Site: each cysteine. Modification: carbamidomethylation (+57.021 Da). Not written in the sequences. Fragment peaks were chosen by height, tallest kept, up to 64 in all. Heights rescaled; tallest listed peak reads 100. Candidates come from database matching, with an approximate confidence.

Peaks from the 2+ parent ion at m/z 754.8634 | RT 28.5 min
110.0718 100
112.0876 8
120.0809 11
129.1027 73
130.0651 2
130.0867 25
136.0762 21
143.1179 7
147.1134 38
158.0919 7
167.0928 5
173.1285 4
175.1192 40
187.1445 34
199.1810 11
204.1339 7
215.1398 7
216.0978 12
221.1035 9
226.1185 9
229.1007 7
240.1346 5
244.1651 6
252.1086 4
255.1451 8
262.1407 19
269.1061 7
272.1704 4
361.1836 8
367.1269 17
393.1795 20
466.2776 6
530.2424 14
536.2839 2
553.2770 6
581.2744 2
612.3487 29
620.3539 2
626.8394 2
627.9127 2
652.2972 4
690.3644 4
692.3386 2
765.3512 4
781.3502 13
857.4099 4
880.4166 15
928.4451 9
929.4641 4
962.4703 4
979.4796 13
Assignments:
110.07 → Imm-H
129.10 → y1-H2O
130.09 → y1-NH3
147.11 → y1
187.14 → a2
215.14 → b2
252.11 → internal-NH
262.14 → y2
269.11 → internal-HM
393.18 → y3
530.24 → y4
553.28 → a5
581.27 → b5
652.30 → b6
781.35 → b7
857.41 → y7
880.42 → b8
928.45 → y8
962.47 → b9-NH3
979.48 → b9
Rank 1: TLDNHAEVVHMDK
Assignment confidence: very strong, 99%
Lower-ranked matches: nothing close
Molecular formula: C63H101N19O22S
Mass error: +2.2 ppm
Share of listed intensity explained: 61%
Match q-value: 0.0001
Precursor neutral mass: 1507.712 Da

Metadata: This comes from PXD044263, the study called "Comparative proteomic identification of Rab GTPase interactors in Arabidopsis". Origin (species): Arabidopsis thaliana. Experimental condition: strain: Col-0; material: roots; treatment: naphthyl acetic acid; dose: 5 µM; time: 3 days after treatment (17 days growth); medium: 0.3x Murashige and Skoog, 1% sucrose, liquid; extract: anti-GFP co-immunoprecipitation of crosslinked microsomes. Protein cleavage by trypsin. Data were collected on Q Exactive.